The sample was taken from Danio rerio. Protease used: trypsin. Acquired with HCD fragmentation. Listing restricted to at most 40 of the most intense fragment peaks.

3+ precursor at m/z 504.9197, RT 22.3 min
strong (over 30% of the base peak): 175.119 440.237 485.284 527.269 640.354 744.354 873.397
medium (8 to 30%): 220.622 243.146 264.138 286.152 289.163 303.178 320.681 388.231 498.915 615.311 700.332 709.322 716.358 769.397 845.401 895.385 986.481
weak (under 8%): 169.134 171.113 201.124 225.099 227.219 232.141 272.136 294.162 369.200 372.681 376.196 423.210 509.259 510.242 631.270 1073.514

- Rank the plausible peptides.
  LDRETEELSHQR
Confidence in the match: high

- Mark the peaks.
  * 175.119 = y(1)
* 201.124 = a(2)
* 220.622 = y(3)^2
* 225.099 = SH internal
* 264.138 = y(4)^2
* 272.136 = DR internal
* 286.152 = y(2)-17
* 303.178 = y(2)
* 320.681 = y(5)^2
* 372.681 = b(6)^2
* 376.196 = y(6)-18^2
* 423.210 = y(3)-17
* 440.237 = y(3)
* 498.915 = precursor-18^3
* 509.259 = y(4)-18
* 510.242 = y(4)-17
* 527.269 = y(4)
* 615.311 = b(5)
* 640.354 = y(5)
* 700.332 = y(11)^2
* 716.358 = a(6)
* 744.354 = b(6)
* 769.397 = y(6)
* 845.401 = a(7)
* 873.397 = b(7)
* 986.481 = b(8)
* 1073.514 = b(9)

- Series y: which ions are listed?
  y1, y2, y3, y4, y5, y6 and y11.

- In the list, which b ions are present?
  b5, b6, b7, b8 and b9.